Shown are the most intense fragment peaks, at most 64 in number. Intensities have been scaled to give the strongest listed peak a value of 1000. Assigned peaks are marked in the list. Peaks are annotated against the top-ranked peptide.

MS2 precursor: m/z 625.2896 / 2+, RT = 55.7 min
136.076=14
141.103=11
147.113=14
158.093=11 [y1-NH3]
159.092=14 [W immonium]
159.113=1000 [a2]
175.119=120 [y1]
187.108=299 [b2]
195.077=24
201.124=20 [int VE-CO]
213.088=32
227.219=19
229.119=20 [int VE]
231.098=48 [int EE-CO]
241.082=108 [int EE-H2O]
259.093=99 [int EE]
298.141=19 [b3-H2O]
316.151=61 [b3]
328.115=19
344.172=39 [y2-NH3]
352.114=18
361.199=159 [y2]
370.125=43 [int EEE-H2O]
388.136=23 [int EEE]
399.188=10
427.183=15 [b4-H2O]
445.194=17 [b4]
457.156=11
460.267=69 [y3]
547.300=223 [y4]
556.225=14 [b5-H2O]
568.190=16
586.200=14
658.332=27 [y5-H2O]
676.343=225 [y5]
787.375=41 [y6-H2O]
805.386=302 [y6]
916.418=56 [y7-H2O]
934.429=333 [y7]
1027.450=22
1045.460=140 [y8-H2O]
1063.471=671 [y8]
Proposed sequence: SVEEEESVWR, 0.99
Error: +1.9 ppm; Intensity explained: 95%; Backbone bonds with an ion: 8 of 9; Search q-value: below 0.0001; Protein's organism: Danio rerio; Residues whose order the peaks leave open: S1-V2

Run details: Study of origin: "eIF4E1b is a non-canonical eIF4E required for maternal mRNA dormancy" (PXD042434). The sample material stems from Danio rerio. Cleavage enzyme: trypsin. Spectra were acquired by HCD fragmentation.